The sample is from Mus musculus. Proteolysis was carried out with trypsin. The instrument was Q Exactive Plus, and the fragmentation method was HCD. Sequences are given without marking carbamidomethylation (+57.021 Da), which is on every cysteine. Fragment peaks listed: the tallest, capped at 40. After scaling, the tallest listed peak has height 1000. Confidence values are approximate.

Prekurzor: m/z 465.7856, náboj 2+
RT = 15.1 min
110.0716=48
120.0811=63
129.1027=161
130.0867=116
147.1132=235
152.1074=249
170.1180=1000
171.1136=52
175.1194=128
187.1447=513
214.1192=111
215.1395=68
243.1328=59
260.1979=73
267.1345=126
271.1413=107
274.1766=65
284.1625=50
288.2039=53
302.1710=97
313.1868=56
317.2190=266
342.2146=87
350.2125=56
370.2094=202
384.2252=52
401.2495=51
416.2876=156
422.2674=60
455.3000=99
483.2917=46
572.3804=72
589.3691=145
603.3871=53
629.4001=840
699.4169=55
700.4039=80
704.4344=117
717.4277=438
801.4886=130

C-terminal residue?
The residue is lysine (K).

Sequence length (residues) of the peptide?
9 amino acid residues.

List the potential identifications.
SK(+86.04)GGVVGIK (confidence 90%)

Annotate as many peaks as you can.
147.1132 y1+ | 260.1979 y2+ | 317.2190 y3+ | 416.2876 y4+ | 572.3804 y6+ | 629.4001 y7+ | 422.2674 y8++ | 302.1710 b2+ | 129.1027 y1-H2O+ | 130.0867 y1-NH3+ | 284.1625 b2-H2O+ | 274.1766 a2+ | 214.1192 int GGV | 313.1868 int GGVV

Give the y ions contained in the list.
y1, y2, y3, y4, y6, y7 and y8.

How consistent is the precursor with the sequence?
The calculated m/z is 465.7846, so the error is +2.2 ppm.